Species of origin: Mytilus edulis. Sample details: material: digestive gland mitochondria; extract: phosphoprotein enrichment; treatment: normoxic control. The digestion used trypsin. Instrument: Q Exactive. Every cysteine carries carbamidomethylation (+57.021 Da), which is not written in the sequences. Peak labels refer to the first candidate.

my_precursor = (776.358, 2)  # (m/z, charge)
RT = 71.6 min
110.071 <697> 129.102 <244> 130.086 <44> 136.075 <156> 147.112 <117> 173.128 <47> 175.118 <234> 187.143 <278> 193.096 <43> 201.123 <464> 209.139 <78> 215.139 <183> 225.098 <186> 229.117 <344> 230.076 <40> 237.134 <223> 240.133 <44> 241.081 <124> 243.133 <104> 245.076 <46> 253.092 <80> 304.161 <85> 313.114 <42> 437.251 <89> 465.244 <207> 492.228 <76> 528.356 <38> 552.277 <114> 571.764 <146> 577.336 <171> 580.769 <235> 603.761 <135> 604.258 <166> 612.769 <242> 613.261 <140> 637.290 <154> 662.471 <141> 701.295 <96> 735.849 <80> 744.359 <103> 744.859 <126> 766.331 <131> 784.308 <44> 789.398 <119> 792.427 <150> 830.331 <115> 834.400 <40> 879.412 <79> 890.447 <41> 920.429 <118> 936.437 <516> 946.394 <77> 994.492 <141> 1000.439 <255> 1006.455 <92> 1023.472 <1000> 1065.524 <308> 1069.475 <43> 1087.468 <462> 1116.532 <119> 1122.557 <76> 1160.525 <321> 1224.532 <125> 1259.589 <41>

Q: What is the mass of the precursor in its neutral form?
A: (m/z − 1.00728) × 2 = 1550.701 Da.

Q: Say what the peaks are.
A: 175.12 is y1 +R, 304.16 is y2 +E, 701.30 is y5 +YSM[Oxidation], 830.33 is y6 +E, 1000.44 is y8 +GL, 1087.47 is y9 +S, 1224.53 is y10 +H, 612.77 is y10++, 229.12 is b2 +DI, 465.24 is b4 +VH, 552.28 is b5 +S, 637.29 is y5-CH4SO, 766.33 is y6-CH4SO, 936.44 is y8-CH4SO, 1023.47 is y9-CH4SO, 1160.53 is y10-CH4SO, 580.77 is y10-CH4SO++, 603.76 is y10-H2O++, 604.26 is y10-NH3++, 201.12 is a2, 437.25 is a4, 744.36 is prec-CH4SO++, 110.07 is H immonium, 136.08 is Y immonium, 744.86 is prec-CH4SO++ 13C

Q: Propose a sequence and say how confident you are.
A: DIVHSGLEYSM[Oxidation]ER
Certainty: 99%